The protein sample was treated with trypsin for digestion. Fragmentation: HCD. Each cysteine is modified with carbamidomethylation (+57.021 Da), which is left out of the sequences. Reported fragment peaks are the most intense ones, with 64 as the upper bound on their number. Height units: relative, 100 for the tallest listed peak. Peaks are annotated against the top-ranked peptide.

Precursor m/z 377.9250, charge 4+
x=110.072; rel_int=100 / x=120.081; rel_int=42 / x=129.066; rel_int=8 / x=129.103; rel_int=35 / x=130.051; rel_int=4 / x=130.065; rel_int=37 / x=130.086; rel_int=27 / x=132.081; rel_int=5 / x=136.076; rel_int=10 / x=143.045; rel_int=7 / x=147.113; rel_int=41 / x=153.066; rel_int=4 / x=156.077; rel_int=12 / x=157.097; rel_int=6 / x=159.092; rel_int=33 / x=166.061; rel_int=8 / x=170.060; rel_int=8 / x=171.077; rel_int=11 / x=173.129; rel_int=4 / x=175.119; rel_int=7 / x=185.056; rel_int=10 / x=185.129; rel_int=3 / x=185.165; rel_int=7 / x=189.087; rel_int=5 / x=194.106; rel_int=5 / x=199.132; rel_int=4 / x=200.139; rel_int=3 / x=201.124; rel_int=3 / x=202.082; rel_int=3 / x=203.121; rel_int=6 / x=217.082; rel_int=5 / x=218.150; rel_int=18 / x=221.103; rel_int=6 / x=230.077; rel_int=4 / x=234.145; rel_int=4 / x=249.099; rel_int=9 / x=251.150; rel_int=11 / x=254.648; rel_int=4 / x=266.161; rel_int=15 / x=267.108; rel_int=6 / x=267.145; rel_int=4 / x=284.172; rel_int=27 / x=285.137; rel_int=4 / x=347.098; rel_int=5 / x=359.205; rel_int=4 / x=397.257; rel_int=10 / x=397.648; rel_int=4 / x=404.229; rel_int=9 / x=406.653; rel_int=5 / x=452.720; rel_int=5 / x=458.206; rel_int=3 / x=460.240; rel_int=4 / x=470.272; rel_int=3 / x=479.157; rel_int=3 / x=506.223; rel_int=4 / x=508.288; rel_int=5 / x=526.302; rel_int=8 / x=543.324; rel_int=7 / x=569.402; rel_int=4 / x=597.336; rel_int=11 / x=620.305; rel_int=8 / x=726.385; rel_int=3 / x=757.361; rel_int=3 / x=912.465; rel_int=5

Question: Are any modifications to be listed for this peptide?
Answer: None.

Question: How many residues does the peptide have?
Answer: Peptide length = 12 residues.

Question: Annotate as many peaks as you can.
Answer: 147.113: y1 +K, 284.172: y2 +H, 397.257: y3 +I, 199.132: y3 2+, 526.302: y4 +E, 597.336: y5 +A, 726.385: y6 +E, 912.465: y7 +W, 217.082: b2 +TD, 129.103: y1-H2O, 130.086: y1-NH3, 266.161: y2-H2O, 267.145: y2-NH3, 508.288: y4-H2O, 254.648: y4-H2O 2+, 189.087: a2, 202.082: internal-DN-CO, 230.077: internal-DN, 249.099: internal-EH-H2O, 251.150: internal-IH, 267.108: internal-EH, 110.072: imm H, 159.092: imm W

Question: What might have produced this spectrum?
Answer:
#1 TDNEHWEAEIHK | 0.99

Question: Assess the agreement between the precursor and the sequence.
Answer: The m/z calculates to 377.9246, so the error is +1.1 ppm.

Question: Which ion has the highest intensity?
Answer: The annotation at m/z 110.072 is imm H, which stands for the immonium ion of histidine.